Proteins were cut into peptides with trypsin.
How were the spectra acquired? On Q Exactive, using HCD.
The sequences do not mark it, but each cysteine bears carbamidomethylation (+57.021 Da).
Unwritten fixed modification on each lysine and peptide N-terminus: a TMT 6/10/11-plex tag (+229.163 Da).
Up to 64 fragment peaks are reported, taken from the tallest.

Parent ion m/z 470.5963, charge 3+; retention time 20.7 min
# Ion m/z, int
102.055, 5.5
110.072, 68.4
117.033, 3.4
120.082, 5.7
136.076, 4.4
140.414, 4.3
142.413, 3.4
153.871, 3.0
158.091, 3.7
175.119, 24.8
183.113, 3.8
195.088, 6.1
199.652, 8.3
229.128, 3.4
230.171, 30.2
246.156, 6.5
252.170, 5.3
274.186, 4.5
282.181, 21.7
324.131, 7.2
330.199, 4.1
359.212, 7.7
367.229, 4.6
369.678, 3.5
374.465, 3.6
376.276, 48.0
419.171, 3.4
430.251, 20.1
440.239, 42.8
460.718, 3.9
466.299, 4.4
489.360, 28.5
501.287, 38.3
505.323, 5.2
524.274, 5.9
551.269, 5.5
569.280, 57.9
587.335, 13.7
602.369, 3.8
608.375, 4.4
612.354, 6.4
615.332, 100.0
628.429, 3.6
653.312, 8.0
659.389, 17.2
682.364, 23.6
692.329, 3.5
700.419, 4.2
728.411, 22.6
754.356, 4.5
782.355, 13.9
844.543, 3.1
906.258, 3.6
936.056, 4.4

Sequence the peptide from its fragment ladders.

The 3+ precursor at m/z 470.5963 corresponds to a neutral mass of 1408.767 Da.

y fragments, read from the C-terminus, starting with one water and one proton (19.018):
y1 175.119: +156.101 = R
y2 246.156: +71.037 = A
y4 440.239: +194.083 = a mass that would fit G + H
y5 569.280: +129.041 = E
y6 682.364: +113.084 = L/I
Last y ion to MH+: 727.41 = a stretch of undetermined residues

b series, reading in from the N-terminus, initial value a proton (1.007):
b1 359.212: +358.205 = E with the terminal +229.16
b2 430.251: +71.039 = A
b3 501.287: +71.036 = A
b4 615.332: +114.045 = N
b5 728.411: +113.079 = L/I

These steps get as far as EAANLLE[gap 194.083]AR, leaving the gaps open. Each L may be isoleucine.

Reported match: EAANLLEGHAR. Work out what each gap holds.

- GH: calculated 194.080, observed 194.083
Calculated mass 1408.763 Da; observed 1408.767 Da.

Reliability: 0.99
Fragment ions: 102.055 (immonium E); 110.072 (immonium H); 158.091 (y1-NH3+); 175.119 (y1+); 195.088 (internal GH); 229.128 (y2-NH3+); 230.171 (cleaved tag); 246.156 (y2+); 324.131 (internal EGH); 359.212 (b1+); 430.251 (b2+); 440.239 (y4+); 501.287 (b3+); 551.269 (y5-H2O+); 569.280 (y5+); 587.335 (a4+); 615.332 (b4+); 682.364 (y6+); 700.419 (a5+); 728.411 (b5+)